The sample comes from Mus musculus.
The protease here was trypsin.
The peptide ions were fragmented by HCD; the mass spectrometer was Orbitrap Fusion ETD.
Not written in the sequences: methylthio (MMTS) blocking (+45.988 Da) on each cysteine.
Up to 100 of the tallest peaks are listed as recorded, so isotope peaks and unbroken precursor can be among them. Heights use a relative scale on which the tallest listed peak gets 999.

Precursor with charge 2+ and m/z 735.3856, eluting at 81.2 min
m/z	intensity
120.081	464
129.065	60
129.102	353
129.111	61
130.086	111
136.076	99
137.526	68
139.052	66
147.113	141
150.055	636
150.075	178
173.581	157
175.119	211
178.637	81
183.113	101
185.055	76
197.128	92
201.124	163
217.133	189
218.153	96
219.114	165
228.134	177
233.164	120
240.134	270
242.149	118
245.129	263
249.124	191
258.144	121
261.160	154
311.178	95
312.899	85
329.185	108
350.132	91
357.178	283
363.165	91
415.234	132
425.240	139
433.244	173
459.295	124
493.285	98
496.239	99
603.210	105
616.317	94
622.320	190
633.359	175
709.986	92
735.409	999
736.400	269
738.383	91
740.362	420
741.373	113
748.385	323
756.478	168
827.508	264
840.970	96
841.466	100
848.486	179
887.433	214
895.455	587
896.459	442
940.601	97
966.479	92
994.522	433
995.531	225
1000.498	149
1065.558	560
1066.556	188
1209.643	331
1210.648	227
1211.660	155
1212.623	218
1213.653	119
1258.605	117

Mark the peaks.
imm(F) (120.081); y1-H2O (129.102); y1-NH3 (130.086); y1 (147.113); y2-NH3 (201.124); y2 (218.153); b3-H2O (240.134); b3 (258.144); internal SIQ (329.185); internal FDS (350.132); y4-H2O (415.234); y4 (433.244); y6 (633.359); y7 (748.385); y8 (895.455); y8 M+1 (896.459); y9 (994.522); y9 M+1 (995.531); y10 (1065.558); y10 M+1 (1066.556); y11 (1212.623)

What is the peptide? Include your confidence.
GSIFAVFDSIQSAK (prob. 99%)